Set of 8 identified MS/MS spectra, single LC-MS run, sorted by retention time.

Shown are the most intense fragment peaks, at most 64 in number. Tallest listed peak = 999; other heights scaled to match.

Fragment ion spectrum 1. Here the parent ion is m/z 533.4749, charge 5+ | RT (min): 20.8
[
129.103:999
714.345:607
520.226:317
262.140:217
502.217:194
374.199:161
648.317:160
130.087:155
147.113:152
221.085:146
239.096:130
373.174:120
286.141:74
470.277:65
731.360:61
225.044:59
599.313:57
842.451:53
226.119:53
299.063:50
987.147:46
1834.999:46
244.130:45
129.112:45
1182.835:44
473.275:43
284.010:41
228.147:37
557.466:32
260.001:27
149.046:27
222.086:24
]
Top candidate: ARIEEDKKETEDKKTDVKEEDK
Est. probability: 90%
Not ruled out: none in contention
Modifications: none
Peaks accounted for: 129.103 y1-H2O; 130.087 y1-NH3; 147.113 y1; 228.147 b2; 244.130 y2-H2O; 262.140 y2; 373.174 y3-H2O; 374.199 y6²⁺; 470.277 b4; 473.275 internal DKKT; 502.217 y4-H2O; 520.226 y4; 599.313 b5; 648.317 y5; 714.345 b6; 842.451 b7

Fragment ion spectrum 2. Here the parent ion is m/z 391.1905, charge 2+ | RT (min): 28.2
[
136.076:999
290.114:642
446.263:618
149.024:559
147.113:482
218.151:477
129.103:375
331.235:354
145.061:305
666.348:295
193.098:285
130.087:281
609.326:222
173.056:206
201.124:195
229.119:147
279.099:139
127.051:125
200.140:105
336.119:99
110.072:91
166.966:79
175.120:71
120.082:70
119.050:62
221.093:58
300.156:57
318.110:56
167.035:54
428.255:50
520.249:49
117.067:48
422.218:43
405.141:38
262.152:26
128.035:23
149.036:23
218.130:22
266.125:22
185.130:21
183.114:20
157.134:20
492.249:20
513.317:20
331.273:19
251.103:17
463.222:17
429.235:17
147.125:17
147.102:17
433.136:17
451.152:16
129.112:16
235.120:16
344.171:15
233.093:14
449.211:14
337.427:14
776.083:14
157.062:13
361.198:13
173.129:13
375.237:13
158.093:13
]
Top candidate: N[Deamidated]GYDLAK
Est. probability: 99%
Not ruled out: none in contention
Modifications: deamidation on N1
Peaks accounted for: 129.103 y1-H2O; 130.087 y1-NH3; 136.076 immonium Y; 145.061 a2; 147.113 y1; 157.134 internal LA-CO; 173.056 b2; 185.130 internal LA; 193.098 internal GY-CO; 200.140 y2-H2O; 201.124 y2-NH3; 218.151 y2; 221.093 internal GY; 229.119 internal DL; 251.103 internal YD-CO; 279.099 internal YD; 300.156 internal DLA; 318.110 b3-H2O; 331.235 y3; 336.119 b3; 428.255 y4-H2O; 429.235 y4-NH3; 433.136 b4-H2O; 446.263 y4; 451.152 b4; 463.222 internal YDLA; 609.326 y5; 666.348 y6

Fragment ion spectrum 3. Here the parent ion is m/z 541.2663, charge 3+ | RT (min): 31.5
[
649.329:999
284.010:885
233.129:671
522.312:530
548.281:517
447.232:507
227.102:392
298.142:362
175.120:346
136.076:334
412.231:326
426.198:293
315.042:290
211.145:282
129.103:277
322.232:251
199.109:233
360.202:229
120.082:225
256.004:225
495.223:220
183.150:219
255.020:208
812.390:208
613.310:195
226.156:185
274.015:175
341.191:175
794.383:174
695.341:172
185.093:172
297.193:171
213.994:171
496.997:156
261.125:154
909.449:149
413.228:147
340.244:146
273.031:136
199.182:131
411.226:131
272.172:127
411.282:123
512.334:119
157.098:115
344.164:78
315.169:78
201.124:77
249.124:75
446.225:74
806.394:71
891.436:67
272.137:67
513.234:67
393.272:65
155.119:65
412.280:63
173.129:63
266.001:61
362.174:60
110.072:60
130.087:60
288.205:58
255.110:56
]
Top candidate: PEAQSLSPYTTSANR
Est. probability: 99%
Not ruled out: none in contention
Modifications: none
Peaks accounted for: 136.076 immonium Y; 157.098 internal SP-CO; 173.129 internal SL-CO; 175.120 y1; 185.093 internal SP; 199.109 a2; 201.124 internal SL; 227.102 b2; 233.129 internal PY-CO; 261.125 internal PY; 272.137 y2-NH3; 298.142 b3; 344.164 internal PYT-H2O; 360.202 y3; 362.174 internal PYT; 426.198 b4; 446.225 y8-H2O²⁺; 447.232 y4; 495.223 b5-H2O; 513.234 b5; 548.281 y5; 649.329 y6; 695.341 b7-H2O; 794.383 y7-H2O; 812.390 y7; 891.436 y8-H2O; 909.449 y8

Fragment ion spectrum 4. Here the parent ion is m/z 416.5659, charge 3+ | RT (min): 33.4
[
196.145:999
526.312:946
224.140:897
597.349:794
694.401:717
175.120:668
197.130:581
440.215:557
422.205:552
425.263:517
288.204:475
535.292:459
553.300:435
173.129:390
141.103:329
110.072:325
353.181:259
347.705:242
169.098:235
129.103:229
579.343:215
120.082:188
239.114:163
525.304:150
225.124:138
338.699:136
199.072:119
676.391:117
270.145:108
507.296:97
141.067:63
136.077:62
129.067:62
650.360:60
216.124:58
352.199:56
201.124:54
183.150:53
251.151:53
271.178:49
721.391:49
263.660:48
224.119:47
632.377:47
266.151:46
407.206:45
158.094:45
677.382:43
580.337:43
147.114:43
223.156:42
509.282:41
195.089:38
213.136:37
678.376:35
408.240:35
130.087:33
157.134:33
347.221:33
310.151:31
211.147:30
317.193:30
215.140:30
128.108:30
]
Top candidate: [Gln->pyro-Glu]-QLESLPATHIR
Est. probability: 99%
Not ruled out: none in contention
Modifications: cyclisation to pyroglutamate on the N-terminus
Peaks accounted for: 110.072 immonium H; 141.103 internal PA-CO; 158.094 y1-NH3; 169.098 internal PA; 173.129 internal SL-CO; 175.120 y1; 183.150 internal LP-CO; 197.130 a2; 201.124 internal SL; 211.147 internal LP; 213.136 y3²⁺; 223.156 internal HI-CO; 225.124 b2; 239.114 internal TH; 251.151 internal HI; 263.660 y4²⁺; 270.145 internal PAT; 271.178 y2-NH3; 288.204 y2; 310.151 internal ATH; 338.699 y6-H2O²⁺; 347.705 y6²⁺; 352.199 internal THI; 407.206 internal PATH; 408.240 y3-NH3; 425.263 y3; 509.282 y4-NH3; 526.312 y4; 579.343 y5-H2O; 597.349 y5; 676.391 y6-H2O; 677.382 y6-NH3; 694.401 y6

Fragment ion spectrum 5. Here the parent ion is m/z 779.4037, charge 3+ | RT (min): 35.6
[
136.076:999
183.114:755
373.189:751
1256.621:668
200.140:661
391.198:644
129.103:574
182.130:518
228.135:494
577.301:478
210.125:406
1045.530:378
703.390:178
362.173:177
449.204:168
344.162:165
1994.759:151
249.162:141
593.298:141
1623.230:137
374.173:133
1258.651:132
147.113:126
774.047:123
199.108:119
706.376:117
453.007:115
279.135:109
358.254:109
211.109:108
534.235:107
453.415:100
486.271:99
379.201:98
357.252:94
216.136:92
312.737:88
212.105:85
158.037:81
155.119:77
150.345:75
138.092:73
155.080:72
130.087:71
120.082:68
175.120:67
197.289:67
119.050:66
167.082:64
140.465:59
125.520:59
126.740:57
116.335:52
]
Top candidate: QVYIPTYSKPNPNQISTSNGK
Est. probability: 90%
Not ruled out: none in contention
Modifications: none
Peaks accounted for: 129.103 y1-H2O; 130.087 y1-NH3; 136.076 immonium Y; 147.113 y1; 199.108 internal PT; 200.140 a2; 210.125 b2-H2O; 211.109 b2-NH3; 212.105 internal PN; 216.136 internal SK; 228.135 b2; 344.162 internal PTY-H2O; 362.173 internal PTY; 373.189 b3-H2O; 374.173 b3-NH3; 379.201 internal YSK; 391.198 b3; 449.204 internal PTYS; 486.271 b4-H2O; 577.301 internal PTYSK; 706.376 y7; 1045.530 y10; 1256.621 y12

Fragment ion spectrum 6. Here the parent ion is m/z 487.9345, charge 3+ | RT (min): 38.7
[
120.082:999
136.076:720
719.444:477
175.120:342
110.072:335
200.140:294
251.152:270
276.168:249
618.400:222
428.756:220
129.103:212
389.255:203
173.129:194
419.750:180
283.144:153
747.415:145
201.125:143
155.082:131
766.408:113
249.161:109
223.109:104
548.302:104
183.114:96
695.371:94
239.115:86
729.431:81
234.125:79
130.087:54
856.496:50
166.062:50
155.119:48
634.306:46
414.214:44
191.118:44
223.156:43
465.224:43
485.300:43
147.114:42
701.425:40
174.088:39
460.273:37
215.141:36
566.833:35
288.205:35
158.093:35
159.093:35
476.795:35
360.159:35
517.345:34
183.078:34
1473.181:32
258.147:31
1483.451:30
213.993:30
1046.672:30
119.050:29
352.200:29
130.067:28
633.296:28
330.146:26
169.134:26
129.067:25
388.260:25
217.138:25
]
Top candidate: [Gln->pyro-Glu]-QAFYLHTTKLTR
Est. probability: 99%
Not ruled out: none in contention
Modifications: cyclisation to pyroglutamate on the N-terminus
Peaks accounted for: 110.072 immonium H; 120.082 immonium F; 136.076 immonium Y; 155.082 a2; 158.093 y1-NH3; 175.120 y1; 183.078 b2; 215.141 internal LT; 223.156 internal LH-CO; 239.115 internal HT; 251.152 internal LH; 276.168 y2; 330.146 b3; 352.200 internal LHT; 389.255 y3; 414.214 internal YLH; 419.750 y7-H2O²⁺; 428.756 y7²⁺; 485.300 y8²⁺; 517.345 y4; 566.833 y9²⁺; 618.400 y5; 701.425 y6-H2O; 719.444 y6; 856.496 y7

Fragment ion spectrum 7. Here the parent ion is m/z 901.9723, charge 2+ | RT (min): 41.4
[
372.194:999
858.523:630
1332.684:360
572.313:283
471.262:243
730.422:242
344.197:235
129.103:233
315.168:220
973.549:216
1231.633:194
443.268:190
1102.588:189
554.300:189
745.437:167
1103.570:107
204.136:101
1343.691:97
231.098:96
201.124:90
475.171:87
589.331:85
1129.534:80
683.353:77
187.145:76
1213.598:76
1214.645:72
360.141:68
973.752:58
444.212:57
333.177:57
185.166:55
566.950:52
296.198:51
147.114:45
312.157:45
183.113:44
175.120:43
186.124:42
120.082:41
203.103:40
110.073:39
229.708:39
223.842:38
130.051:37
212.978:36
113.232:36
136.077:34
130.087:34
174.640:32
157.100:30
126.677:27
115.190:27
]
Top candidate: [Gln->pyro-Glu]-QFLVTEEDIRKQEGK
Est. probability: 99%
Not ruled out: none in contention
Modifications: cyclisation to pyroglutamate on the N-terminus
Peaks accounted for: 120.082 immonium F; 129.103 y1-H2O; 130.087 y1-NH3; 147.114 y1; 183.113 internal VT-H2O; 186.124 y2-H2O; 201.124 internal VT; 203.103 internal TE-CO; 204.136 y2; 231.098 internal TE; 315.168 y3-H2O; 333.177 y3; 344.197 a3; 360.141 internal TEE; 372.194 b3; 443.268 a4; 444.212 y4-NH3; 471.262 b4; 475.171 internal TEED; 554.300 b5-H2O; 572.313 b5; 589.331 y5; 745.437 y6; 858.523 y7; 973.549 y8; 1102.588 y9; 1231.633 y10; 1332.684 y11

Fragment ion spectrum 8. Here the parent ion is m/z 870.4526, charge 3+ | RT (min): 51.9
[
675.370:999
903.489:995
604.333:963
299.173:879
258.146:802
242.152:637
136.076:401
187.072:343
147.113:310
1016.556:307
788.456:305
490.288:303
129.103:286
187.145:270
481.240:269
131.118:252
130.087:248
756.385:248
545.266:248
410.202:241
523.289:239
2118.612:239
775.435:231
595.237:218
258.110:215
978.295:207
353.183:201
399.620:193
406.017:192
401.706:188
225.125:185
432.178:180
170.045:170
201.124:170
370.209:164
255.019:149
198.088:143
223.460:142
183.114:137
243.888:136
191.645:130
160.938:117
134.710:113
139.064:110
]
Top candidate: LQGLQAYSSAGELSSTLDLANTLQ[Deamidated]K
Est. probability: 85%
Not ruled out: another sequence or form, 15%
Modifications: deamidation on Q24
Peaks accounted for: 129.103 y1-H2O; 130.087 y1-NH3; 136.076 immonium Y; 147.113 y1; 183.114 internal LS-H2O; 187.072 internal GE; 201.124 internal LS; 225.125 b2-NH3; 242.152 b2; 258.110 internal AGE; 258.146 y2-H2O; 299.173 b3; 370.209 internal GLQA; 490.288 y4; 523.289 b5-NH3; 604.333 y5; 675.370 y6; 788.456 y7; 903.489 y8; 1016.556 y9

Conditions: Derived from Homo sapiens. The protease used was trypsin. Method used for fragmentation: HCD.